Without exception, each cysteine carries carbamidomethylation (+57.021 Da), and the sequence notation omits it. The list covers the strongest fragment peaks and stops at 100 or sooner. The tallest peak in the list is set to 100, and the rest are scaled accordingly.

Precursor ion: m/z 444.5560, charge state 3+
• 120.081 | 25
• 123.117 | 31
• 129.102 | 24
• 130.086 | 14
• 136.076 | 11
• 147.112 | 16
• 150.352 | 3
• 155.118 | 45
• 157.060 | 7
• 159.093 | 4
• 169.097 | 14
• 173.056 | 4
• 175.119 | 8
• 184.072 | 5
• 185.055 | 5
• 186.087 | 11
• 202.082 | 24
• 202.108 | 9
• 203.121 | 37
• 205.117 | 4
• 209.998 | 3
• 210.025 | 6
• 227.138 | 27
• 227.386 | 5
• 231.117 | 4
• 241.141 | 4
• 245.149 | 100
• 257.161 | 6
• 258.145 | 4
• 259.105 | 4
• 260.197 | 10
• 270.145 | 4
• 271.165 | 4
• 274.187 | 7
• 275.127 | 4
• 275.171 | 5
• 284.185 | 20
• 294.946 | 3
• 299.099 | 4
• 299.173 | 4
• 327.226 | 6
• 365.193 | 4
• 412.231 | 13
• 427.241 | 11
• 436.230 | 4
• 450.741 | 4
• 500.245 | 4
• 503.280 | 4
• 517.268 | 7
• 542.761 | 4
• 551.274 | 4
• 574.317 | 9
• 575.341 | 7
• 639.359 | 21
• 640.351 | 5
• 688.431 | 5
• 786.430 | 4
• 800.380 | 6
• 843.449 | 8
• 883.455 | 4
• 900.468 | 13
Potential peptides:
1. VMSNGGFGGIHQK	99%
Mods: none; Theoretical neutral mass: 1330.6452 Da; Precursor error: +0.7 ppm; Bonds covered: 8 of 12; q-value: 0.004; Measured neutral mass: 1330.646 Da; Order not fixed by the main ion series: V1-M2, S3-N4, G8-I10
Fragment annotation:
147.112,y1
275.171,y2
412.231,y3
639.359,y6
786.430,y7
843.449,y8
900.468,y9
450.741,y9²⁺
551.274,y11²⁺
231.117,b2
129.102,y1-H2O
130.086,y1-NH3
257.161,y2-H2O
258.145,y2-NH3
883.455,y9-NH3
542.761,y11-NH3²⁺
203.121,a2
259.105,int SNG
365.193,int GGIH
436.230,int GIHQ
120.081,imm(F)

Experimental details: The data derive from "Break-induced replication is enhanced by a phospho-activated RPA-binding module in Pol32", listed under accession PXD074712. Species listed for the study: Escherichia coli and Saccharomyces cerevisiae. Conditions of this sample: material: recombinant Trx-Pol32 RBM (aa 248-264) fusion protein expressed in E. coli; treatment: in vitro kinase reaction with TAP-tagged Cdc7. The proteins underwent trypsin digestion. These are HCD spectra acquired on Orbitrap Exploris 480.